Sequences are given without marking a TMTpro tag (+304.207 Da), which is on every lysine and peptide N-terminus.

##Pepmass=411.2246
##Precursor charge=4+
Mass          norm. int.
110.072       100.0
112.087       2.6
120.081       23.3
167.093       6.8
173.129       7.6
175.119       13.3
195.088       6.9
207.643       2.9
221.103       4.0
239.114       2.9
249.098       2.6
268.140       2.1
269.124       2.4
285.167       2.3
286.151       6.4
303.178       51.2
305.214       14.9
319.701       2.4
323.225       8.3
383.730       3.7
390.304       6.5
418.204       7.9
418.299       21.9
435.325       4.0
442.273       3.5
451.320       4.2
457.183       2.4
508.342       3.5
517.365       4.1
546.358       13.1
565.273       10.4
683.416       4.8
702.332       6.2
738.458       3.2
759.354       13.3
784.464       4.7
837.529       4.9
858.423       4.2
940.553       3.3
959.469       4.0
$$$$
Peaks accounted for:
| m/z | ion |
|---|---|
| 110.072 | imm. H |
| 303.178 | y2 |
| 120.081 | imm. F |
| 418.299 | b1 |
| 305.214 | intact tag |
| 759.354 | y6 |
| 175.119 | y1 |
| 546.358 | b2 |
| 565.273 | y4 |
| 418.204 | y3 |
| 195.088 | internal GH |
| 167.093 | internal GH-CO |
| 390.304 | a1 |
| 286.151 | y2-NH3 |
| 702.332 | y5 |
| 683.416 | b3 |
| 784.464 | b4 |
| 858.423 | y7 |
| 959.469 | y8 |
| 221.103 | internal HT-H2O |
| 383.730 | b4-H2O 2+ |
| 442.273 | b5 2+ |
| 940.553 | b6 |
| 239.114 | internal HT |
| 112.087 | imm. R-NH3 |
| 457.183 | internal GHFD |
| 285.167 | y2-H2O |
ID: LQHTVGHFDQR (0.99)
Mods: only the fixed ones; Error: -0.9 ppm; Intensity explained: 87%; Protein match: EMILIN-3 (EMILIN3, Q9NT22); Observed mass: 1640.869 Da; Residues the ladder does not order: none

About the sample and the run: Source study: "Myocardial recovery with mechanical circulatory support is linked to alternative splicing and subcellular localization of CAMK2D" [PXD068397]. Species sampled: Homo sapiens. For digestion, trypsin was used. MS used: Q Exactive HF-X. Fragments with a clear isotope pattern were recalculated as singly charged ions.